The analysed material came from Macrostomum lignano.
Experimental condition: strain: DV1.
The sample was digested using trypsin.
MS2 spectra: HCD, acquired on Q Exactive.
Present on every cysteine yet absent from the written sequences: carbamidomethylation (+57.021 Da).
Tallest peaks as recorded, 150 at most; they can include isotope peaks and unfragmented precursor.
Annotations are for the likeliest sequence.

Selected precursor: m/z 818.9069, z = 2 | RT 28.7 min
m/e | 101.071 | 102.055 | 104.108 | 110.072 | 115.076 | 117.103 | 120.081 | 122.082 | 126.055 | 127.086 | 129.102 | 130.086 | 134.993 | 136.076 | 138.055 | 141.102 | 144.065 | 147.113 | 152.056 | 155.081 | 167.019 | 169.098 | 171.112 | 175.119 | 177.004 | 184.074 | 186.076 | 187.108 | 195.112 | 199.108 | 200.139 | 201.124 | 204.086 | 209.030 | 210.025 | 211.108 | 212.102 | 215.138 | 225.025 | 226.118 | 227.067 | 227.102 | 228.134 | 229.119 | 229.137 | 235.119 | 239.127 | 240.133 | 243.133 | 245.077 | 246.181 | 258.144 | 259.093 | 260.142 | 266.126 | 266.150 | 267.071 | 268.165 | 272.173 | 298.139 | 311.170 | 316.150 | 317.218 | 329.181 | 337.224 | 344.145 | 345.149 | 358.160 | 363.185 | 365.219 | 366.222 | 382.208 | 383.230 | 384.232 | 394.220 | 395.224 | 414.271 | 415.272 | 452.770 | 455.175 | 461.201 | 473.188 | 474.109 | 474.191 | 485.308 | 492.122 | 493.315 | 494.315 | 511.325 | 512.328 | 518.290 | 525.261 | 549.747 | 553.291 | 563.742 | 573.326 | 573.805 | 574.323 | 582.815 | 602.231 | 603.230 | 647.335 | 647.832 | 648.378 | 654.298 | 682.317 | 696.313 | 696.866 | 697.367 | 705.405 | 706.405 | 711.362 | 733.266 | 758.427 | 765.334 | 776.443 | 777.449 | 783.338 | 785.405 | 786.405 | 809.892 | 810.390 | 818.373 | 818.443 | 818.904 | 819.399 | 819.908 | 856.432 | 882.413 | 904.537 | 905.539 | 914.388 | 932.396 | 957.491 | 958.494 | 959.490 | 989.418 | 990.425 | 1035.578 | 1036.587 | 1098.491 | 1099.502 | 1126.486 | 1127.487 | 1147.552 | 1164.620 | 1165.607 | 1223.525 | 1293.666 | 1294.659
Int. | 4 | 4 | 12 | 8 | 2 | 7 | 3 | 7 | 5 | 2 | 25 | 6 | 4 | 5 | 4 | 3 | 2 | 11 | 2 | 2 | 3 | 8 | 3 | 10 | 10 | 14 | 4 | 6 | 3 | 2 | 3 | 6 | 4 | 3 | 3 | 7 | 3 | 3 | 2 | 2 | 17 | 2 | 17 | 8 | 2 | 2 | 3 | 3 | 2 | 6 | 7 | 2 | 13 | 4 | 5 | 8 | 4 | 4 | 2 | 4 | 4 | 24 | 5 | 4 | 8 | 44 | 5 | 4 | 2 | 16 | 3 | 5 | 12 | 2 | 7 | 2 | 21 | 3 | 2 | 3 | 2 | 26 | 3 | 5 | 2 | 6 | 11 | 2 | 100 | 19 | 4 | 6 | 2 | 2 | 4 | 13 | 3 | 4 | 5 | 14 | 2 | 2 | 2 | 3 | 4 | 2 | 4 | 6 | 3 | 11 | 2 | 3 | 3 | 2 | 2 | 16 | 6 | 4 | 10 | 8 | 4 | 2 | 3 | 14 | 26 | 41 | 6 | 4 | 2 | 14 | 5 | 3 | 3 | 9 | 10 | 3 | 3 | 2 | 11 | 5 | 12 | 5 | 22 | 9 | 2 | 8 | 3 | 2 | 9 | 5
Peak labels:
mz,ion
102.055,a_1
110.072,imm(H)
129.102,y_1-H2O
130.086,y_1-NH3
141.102,internal PA-CO
147.113,y_1
169.098,internal PA
171.112,internal AV
195.112,internal PP
200.139,internal KA
201.124,internal VE-CO
211.108,internal VE-H2O
227.067,b_2-H2O
229.119,internal VE
235.119,internal HP
245.077,b_2
246.181,y_2
259.093,internal EE
260.142,internal MK
266.126,internal AGH
266.150,internal PPA
268.165,internal PAV
316.150,a_3
317.218,y_3
344.145,b_3
345.149,b_3 iso1
358.160,internal VEE
365.219,internal PPAV
366.222,internal PPAV iso1
394.220,internal KAGH
395.224,internal KAGH iso1
414.271,y_4
415.272,y_4 iso1
452.770,y_9++
455.175,b_4-H2O
473.188,b_4
474.191,b_4 iso1
511.325,y_5
512.328,y_5 iso1
518.290,y_10++
563.742,b_10++
573.805,y_11-H2O++
582.815,y_11++
602.231,b_5
603.230,b_5 iso1
647.335,y_12++
647.832,y_12++ iso1
648.378,y_6
696.313,b_13++
696.866,y_13++
697.367,y_13++ iso1
705.405,y_7
706.405,y_7 iso1
733.266,b_6
776.443,y_8
777.449,y_8 iso1
809.892,parent-H2O++
810.390,parent-H2O++ iso1
818.904,parent++
819.399,parent++ iso1
819.908,parent++ iso2
904.537,y_9
905.539,y_9 iso1
914.388,b_8-H2O
932.396,b_8
989.418,b_9
990.425,b_9 iso1
1035.578,y_10
1036.587,y_10 iso1
1098.491,a_10
1099.502,a_10 iso1
1126.486,b_10
1127.487,b_10 iso1
1164.620,y_11
1293.666,y_12
1294.659,y_12 iso1
Top hit: [Acetyl]-SDVEEMKAGHPPAVK (0.99)
Chemical formula: C70H113N19O24S | Monoisotopic mass: 1635.7927 Da | Mass error: +4.0 ppm | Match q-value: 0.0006 | Protein: Death-associated protein 1 (A0A1I8HH18) | Stretches of unproven order: S1-D2